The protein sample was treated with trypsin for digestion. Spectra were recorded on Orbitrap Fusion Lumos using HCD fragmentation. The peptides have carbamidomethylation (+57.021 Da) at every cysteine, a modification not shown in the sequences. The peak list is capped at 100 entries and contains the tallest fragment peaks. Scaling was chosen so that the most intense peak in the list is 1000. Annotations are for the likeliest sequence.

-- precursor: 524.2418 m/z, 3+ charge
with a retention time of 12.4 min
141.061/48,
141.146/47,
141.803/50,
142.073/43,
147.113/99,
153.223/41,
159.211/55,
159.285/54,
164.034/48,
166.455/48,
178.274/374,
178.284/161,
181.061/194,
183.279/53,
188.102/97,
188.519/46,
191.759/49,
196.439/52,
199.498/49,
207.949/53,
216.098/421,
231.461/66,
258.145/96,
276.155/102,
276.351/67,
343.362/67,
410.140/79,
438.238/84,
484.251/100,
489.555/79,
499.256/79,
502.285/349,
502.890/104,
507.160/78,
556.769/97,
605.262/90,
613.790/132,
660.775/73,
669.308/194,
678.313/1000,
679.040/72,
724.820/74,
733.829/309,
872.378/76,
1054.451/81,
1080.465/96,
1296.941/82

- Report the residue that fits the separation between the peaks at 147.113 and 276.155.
  A difference of 129.042 is observed; it matches glutamate (E), residue mass 129.043.

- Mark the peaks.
  147.113 y1, 276.155 y2, 484.251 y4, 499.256 y8(2+), 556.769 y9(2+), 613.790 y10(2+), 678.313 y11(2+), 216.098 b2, 258.145 y2-H2O, 669.308 y11-H2O(2+), 733.829 y12-NH3(2+), 188.102 a2

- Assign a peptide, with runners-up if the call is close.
  SQENDELRDAHEK
Match probability: 99%

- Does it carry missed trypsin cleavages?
  1 left uncut: after R8.

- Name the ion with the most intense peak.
  What appears at m/z 678.313 is y11(2+), namely the last 11 residues (ENDELRDAHEK), charge 2+.